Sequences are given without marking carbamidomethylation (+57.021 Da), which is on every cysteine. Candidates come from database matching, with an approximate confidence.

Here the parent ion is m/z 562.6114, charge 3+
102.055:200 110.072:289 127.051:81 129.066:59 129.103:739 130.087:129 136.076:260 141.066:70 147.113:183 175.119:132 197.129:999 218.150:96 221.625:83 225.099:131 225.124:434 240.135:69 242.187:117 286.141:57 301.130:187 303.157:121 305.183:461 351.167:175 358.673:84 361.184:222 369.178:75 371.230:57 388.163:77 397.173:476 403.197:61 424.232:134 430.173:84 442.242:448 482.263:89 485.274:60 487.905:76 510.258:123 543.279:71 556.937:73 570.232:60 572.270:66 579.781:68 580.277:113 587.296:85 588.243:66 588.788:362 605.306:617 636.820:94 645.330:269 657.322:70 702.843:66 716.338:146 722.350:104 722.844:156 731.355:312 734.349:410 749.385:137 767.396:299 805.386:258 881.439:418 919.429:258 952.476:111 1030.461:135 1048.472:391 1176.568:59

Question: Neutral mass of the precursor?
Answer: A neutral mass of 1684.812 Da follows from (m/z − 1.00728) × 3.

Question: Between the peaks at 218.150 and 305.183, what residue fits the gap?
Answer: That is a gap of 87.033, so it matches serine (S) (residue mass 87.032).

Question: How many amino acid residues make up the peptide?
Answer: It contains 15 residues.

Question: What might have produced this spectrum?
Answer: [Glu->pyro-Glu]-ELGDLKENAEYHSAK, probability 0.99

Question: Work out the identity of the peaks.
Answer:
- 102.055: E immonium
- 110.072: H immonium
- 129.103: y1-H2O
- 130.087: y1-NH3
- 136.076: Y immonium
- 147.113: y1
- 197.129: a2
- 218.150: y2
- 221.625: y4 2+
- 225.099: internal HS
- 225.124: b2
- 242.187: internal LK
- 286.141: internal LGD
- 301.130: internal YH
- 303.157: y5 2+
- 305.183: y3
- 358.673: y6-H2O 2+
- 369.178: a4
- 371.230: internal LKE
- 388.163: internal YHS
- 397.173: b4
- 403.197: y7 2+
- 424.232: y4-H2O
- 430.173: internal EYH
- 442.242: y4
- 482.263: a5
- 485.274: internal LKEN
- 487.905: y13 3+
- 510.258: b5
- 556.937: precursor-NH3 3+
- 579.781: y10-H2O 2+
- 580.277: y10-NH3 2+
- 587.296: y5-H2O
- 588.788: y10 2+
- 605.306: y5
- 636.820: y11-NH3 2+
- 645.330: y11 2+
- 702.843: y12 2+
- 716.338: y6-H2O
- 722.350: y13-H2O 2+
- 722.844: y13-NH3 2+
- 731.355: y13 2+
- 734.349: y6
- 749.385: b7-H2O
- 767.396: b7
- 805.386: y7
- 881.439: b8
- 919.429: y8
- 952.476: b9
- 1030.461: y9-H2O
- 1048.472: y9
- 1176.568: y10